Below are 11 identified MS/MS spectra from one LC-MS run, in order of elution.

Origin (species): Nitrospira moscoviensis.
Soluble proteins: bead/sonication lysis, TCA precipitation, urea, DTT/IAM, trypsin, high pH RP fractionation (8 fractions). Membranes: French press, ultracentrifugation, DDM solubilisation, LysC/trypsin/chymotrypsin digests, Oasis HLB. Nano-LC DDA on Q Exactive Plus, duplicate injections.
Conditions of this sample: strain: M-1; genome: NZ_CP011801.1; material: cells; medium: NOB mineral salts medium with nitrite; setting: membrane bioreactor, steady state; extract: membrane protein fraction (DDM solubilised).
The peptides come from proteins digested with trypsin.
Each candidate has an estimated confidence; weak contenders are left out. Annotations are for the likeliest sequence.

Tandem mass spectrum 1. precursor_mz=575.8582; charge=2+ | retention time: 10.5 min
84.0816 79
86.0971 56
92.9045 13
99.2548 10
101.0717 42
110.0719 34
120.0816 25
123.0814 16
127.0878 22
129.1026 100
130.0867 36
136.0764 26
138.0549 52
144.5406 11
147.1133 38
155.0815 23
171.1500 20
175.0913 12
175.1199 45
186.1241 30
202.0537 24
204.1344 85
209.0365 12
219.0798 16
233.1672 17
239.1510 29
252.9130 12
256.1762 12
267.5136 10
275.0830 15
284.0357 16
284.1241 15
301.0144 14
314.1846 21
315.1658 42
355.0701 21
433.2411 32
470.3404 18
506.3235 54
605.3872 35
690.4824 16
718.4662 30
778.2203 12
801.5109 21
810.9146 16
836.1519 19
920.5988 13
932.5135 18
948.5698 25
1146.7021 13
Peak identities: 147.1133 y1+ +K, 204.1344 y2+ +G, 433.2411 y4+ +TQ, 256.1762 b2+ +VR, 506.3235 b4+ +LH, 605.3872 b5+ +V, 718.4662 b6+ +L, 129.1026 y1-H2O+, 130.0867 y1-NH3+, 186.1241 y2-H2O+, 314.1846 y3-H2O+, 315.1658 y3-NH3+, 239.1510 b2-NH3+, 801.5109 b7-H2O+, 690.4824 a6+, 84.0816 imm(K-NH3), 86.0971 imm(L/I), 101.0717 imm(Q), 110.0719 imm(H)
Sequence: VRLHVLTQGK - very strong

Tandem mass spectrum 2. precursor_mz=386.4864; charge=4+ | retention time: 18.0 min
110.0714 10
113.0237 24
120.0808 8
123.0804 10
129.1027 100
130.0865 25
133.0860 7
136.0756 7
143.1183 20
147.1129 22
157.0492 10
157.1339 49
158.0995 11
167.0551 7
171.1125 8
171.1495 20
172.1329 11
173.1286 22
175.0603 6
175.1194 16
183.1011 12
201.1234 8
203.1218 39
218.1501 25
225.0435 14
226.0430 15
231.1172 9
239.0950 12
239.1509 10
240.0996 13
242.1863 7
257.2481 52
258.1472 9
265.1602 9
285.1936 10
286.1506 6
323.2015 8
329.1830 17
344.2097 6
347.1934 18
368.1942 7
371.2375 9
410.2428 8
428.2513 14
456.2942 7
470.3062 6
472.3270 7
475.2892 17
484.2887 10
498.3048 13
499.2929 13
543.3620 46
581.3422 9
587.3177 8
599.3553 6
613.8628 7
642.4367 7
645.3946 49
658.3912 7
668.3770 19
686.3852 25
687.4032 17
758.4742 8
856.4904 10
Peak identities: 147.1129 y1+ +K, 218.1501 y2+ +A, 347.1934 y3+ +E, 475.2892 y4+ +K, 645.3946 y6+ +GL, 323.2015 y6++, 758.4742 y7+ +L, 484.2887 b4+, 129.1027 y1-H2O+, 130.0865 y1-NH3+, 201.1234 y2-NH3+, 329.1830 y3-H2O+, 171.1495 a2+, 456.2942 a4+, 258.1472 int(SLG), 428.2513 int(GLKE), 498.3048 int(VREL)
Sequence: VVRELTSLGLKEAK - very strong

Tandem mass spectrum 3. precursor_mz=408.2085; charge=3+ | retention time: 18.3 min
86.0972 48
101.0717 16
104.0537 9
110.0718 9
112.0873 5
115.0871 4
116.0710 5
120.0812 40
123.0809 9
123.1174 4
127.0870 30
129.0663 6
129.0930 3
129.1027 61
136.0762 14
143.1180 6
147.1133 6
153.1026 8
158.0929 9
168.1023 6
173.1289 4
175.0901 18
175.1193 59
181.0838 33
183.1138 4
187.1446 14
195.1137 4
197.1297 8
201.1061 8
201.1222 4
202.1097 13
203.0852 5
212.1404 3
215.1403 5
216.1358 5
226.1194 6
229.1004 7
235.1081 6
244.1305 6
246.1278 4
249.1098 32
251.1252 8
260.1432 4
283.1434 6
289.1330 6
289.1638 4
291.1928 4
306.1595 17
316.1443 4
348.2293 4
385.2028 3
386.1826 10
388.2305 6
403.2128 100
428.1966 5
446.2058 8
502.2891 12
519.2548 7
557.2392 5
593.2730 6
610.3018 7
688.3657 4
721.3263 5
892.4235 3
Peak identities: 175.1193 y1+ +R, 306.1595 y2+ +M, 403.2128 y3+ +P, 202.1097 y3++, 892.4235 y7+, 203.0852 b2+ +AM, 446.2058 b4+ +KD, 593.2730 b5+ +F, 721.3263 b6+ +Q, 158.0929 y1-NH3+, 289.1330 y2-NH3+, 385.2028 y3-H2O+, 386.1826 y3-NH3+, 428.1966 b4-H2O+, 175.0901 a2+, 197.1297 int(VP), 201.1061 int(PM-CO), 216.1358 int(KD-CO), 229.1004 int(PM), 244.1305 int(KD), 260.1432 int(MK), 519.2548 int(KDFQ), 101.0717 imm(Q), 104.0537 imm(M), 112.0873 imm(R-NH3), 120.0812 imm(F)
Sequence: AMKDFQVPMR - very strong

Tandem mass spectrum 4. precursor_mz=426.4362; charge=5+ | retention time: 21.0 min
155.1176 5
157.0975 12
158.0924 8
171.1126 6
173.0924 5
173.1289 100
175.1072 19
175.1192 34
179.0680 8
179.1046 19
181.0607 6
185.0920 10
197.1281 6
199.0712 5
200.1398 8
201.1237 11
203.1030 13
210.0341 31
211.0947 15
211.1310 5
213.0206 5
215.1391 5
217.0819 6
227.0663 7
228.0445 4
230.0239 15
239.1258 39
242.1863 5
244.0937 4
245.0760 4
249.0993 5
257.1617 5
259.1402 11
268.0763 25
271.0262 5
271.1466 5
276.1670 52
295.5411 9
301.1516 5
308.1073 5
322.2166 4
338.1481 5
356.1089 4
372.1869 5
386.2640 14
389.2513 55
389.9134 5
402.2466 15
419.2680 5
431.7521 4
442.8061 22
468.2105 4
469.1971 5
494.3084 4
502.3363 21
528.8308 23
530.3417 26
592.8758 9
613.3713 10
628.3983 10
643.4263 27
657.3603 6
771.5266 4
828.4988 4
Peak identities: 175.1192 y1+ +R, 276.1670 y2+ +T, 389.2513 y3+ +L, 502.3363 y4+ +L, 828.4988 y7+ +PTQ, 203.1030 b2+ +TT, 158.0924 y1-NH3+, 259.1402 y2-NH3+, 613.3713 y5-NH3+, 185.0920 b2-H2O+, 175.1072 a2+, 338.1481 int(AEH)
Sequence: TTTAEHLFRKDPTQLLTR - strong

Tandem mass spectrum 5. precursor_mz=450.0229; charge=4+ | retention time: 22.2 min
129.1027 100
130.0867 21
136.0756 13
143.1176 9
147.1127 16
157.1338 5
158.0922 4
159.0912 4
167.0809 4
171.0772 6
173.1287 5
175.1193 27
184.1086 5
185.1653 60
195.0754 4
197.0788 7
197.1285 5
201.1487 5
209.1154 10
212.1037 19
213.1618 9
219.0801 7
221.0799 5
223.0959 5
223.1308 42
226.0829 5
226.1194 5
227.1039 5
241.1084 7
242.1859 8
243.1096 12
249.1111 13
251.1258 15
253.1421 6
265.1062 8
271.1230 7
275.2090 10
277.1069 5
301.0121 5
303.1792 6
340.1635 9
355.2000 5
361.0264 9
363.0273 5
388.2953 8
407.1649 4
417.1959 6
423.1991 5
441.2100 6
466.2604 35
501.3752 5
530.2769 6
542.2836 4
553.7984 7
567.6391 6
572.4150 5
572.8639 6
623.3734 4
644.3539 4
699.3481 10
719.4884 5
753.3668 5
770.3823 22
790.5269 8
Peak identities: 147.1127 y1+ +K, 275.2090 y2+ +K, 388.2953 y3+ +L, 501.3752 y4+ +L, 572.4150 y5+ +A, 719.4884 y6+ +F, 790.5269 y7+ +A, 572.8639 y10++ +PEK, 623.3734 y11++ +T, 213.1618 b2+ +LV, 129.1027 y1-H2O+, 130.0867 y1-NH3+, 185.1653 a2+, 340.1635 int(PNQ), 355.2000 int(PEK), 441.2100 int(PNQT)
Sequence: LVPNQTPEKAFALLKK - very strong

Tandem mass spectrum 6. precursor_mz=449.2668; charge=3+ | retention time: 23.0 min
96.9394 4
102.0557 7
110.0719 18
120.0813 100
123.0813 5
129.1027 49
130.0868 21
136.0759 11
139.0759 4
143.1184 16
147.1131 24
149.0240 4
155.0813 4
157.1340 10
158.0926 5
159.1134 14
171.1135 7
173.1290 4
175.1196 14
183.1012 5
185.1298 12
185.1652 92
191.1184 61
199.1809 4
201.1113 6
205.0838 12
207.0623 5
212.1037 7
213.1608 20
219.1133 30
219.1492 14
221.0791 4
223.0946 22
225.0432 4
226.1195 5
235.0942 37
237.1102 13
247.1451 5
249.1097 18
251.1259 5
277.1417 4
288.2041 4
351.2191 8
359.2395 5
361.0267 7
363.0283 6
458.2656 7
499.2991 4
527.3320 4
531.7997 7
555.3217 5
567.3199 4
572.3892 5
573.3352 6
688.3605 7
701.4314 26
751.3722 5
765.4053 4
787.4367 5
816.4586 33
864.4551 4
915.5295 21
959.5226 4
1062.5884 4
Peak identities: 147.1131 y1+ +K, 159.1134 y3++ +GL, 572.3892 y5+ +RV, 701.4314 y6+ +E, 351.2191 y6++, 816.4586 y7+ +D, 915.5295 y8+ +V, 458.2656 y8++, 1062.5884 y9+ +F, 531.7997 y9++, 567.3199 y10++ +A, 213.1608 b2+ +VI, 129.1027 y1-H2O+, 130.0868 y1-NH3+, 185.1652 a2+, 143.1184 int(GL-CO), 157.1340 int(IA-CO), 171.1135 int(GL), 185.1298 int(IA), 191.1184 int(AF-CO), 219.1133 int(AF), 219.1492 int(FV-CO), 247.1451 int(FV), 102.0557 imm(E), 120.0813 imm(F)
Sequence: VIAFVDERVGLK - very strong

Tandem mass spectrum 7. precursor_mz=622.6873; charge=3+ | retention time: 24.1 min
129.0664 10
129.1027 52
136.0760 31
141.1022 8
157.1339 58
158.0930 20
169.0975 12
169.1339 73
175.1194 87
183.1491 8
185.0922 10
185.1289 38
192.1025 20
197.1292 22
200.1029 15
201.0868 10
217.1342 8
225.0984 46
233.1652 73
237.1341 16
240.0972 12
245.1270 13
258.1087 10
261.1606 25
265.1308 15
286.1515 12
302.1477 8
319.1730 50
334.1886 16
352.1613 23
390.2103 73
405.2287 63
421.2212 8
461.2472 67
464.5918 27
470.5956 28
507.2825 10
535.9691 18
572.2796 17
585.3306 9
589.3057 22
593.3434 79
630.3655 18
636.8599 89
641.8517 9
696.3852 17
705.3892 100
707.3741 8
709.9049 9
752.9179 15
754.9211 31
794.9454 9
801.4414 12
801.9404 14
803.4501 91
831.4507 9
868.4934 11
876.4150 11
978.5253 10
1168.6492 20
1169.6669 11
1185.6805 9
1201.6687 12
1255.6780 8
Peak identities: 175.1194 y1+ +R, 405.2287 y3+ +VM, 1185.6805 y10+, 593.3434 y10++, 636.8599 y11++ +S, 705.3892 y12++ +H, 754.9211 y13++ +V, 803.4501 y14++ +P, 535.9691 y14+++, 261.1606 b2+ +IF, 158.0930 y1-NH3+, 1168.6492 y10-NH3+, 1255.6780 y11-NH3+, 696.3852 y12-H2O++, 233.1652 a2+, 169.1339 int(PV-CO), 185.0922 int(SP), 197.1292 int(PV), 217.1342 int(FP-CO), 225.0984 int(HS), 237.1341 int(VH), 245.1270 int(FP), 334.1886 int(PVH), 421.2212 int(PVHS)
Sequence: IFPVHSPIVTRVDVMR - strong

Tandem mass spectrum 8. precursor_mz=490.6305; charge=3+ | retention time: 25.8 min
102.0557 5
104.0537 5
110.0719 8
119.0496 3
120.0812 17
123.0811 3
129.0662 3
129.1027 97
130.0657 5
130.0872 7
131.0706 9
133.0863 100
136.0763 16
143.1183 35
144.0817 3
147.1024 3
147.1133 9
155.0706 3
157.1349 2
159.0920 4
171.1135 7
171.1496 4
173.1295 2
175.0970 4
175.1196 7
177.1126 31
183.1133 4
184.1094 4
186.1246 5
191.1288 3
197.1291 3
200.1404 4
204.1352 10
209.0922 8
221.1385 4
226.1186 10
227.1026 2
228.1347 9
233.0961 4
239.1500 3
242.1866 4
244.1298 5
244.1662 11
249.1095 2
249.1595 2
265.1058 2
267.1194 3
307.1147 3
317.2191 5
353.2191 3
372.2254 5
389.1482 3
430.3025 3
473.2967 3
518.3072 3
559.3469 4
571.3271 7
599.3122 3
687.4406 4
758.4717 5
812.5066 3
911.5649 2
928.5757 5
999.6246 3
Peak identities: 147.1133 y1+ +K, 204.1352 y2+ +G, 317.2191 y3+ +L, 430.3025 y4+ +L, 559.3469 y5+ +E, 687.4406 y6+ +K, 758.4717 y7+ +A, 928.5757 y9+ +GL, 999.6246 y10+ +A, 244.1298 b2+ +DK, 599.3122 b7+, 129.1027 y1-H2O+, 130.0872 y1-NH3+, 186.1246 y2-H2O+, 911.5649 y9-NH3+, 226.1186 b2-H2O+, 227.1026 b2-NH3+, 102.0557 imm(E)
Sequence: DKGAVAGLAKELLGK - strong

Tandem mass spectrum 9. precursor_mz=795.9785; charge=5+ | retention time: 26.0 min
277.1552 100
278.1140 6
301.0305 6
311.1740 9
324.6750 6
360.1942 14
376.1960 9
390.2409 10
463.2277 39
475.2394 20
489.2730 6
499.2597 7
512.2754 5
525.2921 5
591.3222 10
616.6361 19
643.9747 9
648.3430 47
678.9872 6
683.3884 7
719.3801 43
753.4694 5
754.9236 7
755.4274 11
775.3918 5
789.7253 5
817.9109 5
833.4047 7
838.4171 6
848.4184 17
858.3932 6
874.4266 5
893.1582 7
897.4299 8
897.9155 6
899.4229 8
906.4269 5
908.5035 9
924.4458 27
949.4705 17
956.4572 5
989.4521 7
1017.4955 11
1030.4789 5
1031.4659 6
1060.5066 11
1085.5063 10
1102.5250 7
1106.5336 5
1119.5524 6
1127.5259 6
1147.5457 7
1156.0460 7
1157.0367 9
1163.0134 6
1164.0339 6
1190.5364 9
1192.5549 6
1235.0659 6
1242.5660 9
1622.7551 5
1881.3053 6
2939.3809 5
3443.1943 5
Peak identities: 376.1960 y3+ +SNR, 463.2277 y4+ +S, 591.3222 y5+ +K, 648.3430 y6+ +G, 324.6750 y6++, 719.3801 y7+ +A, 360.1942 y7++, 848.4184 y8+ +E, 949.4705 y9+ +T, 475.2394 y9++, 924.4458 y17++, 616.6361 y17+++, 1127.5259 y21++, 1156.0460 y22++ +G, 1235.0659 y24++ +SA, 277.1552 b2+ +YL, 390.2409 b3+ +I, 833.4047 b15++, 278.1140 int(GGY)
Sequence: YLIEEGGIDRTM(ox)ISAGGYADTRPVESNDTEAGKSSNR - strong

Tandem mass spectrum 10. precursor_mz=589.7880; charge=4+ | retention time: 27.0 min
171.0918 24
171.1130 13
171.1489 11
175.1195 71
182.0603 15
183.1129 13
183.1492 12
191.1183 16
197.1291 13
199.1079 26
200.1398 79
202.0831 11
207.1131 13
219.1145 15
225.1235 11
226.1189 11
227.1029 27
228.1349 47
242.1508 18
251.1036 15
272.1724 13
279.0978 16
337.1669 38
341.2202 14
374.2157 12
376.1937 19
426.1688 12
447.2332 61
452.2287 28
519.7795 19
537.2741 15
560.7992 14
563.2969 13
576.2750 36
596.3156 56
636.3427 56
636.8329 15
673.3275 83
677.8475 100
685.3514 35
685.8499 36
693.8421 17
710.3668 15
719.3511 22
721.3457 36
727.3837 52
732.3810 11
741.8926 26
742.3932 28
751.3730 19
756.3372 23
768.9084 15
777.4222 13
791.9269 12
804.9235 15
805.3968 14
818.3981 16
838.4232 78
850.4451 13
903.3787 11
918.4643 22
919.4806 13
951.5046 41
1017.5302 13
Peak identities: 175.1195 y1+ +R, 374.2157 y3+ +AQ, 537.2741 y4+ +Y, 636.3427 y5+ +V, 751.3730 y6+ +D, 376.1937 y6++, 850.4451 y7+ +V, 560.7992 y9++ +NR, 596.3156 y10++ +A, 677.8475 y11++ +Y, 452.2287 y11+++, 727.3837 y12++ +V, 756.3372 b6+, 903.3787 b7+ +M(ox), 426.1688 int(DYF)
Sequence: MKDYFAM(ox)VYANRVDVYAQR - strong

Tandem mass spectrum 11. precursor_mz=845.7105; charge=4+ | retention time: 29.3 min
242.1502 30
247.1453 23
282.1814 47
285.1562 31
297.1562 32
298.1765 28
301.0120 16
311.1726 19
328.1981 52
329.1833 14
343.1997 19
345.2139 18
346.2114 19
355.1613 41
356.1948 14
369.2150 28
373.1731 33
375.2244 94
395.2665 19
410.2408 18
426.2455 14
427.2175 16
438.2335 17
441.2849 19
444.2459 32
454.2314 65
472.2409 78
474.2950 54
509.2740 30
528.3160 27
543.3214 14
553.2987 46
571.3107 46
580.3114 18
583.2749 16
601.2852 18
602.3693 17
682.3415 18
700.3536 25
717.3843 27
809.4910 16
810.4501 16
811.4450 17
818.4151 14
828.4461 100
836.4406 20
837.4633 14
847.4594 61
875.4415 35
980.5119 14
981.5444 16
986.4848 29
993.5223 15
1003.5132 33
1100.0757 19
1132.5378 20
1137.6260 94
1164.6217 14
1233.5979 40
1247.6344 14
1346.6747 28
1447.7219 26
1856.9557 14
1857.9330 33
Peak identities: 346.2114 y3+ +QAK, 509.2740 y4+ +Y, 580.3114 y5+ +A, 818.4151 y7+ +TH, 875.4415 y8+ +G, 1132.5378 y10+ +EQ, 1233.5979 y11+ +T, 1346.6747 y12+ +L, 1447.7219 y13+ +T, 1856.9557 y17+, 980.5119 y28+++, 328.1981 b3+ +AKQ, 441.2849 b4+ +L, 528.3160 b5+ +S, 809.4910 b8+ +PLA, 329.1833 y3-NH3+, 700.3536 y6-NH3+, 986.4848 y9-NH3+, 311.1726 b3-NH3+, 282.1814 int(PLA), 297.1562 int(PQA), 298.1765 int(LSP), 369.2150 int(SPLA), 395.2665 int(PLAL), 410.2408 int(PQAI), 472.2409 int(LTEQ)
Sequence: AKQLSPLALMEGGVKPQAITLTEQGTHAYQAK - strong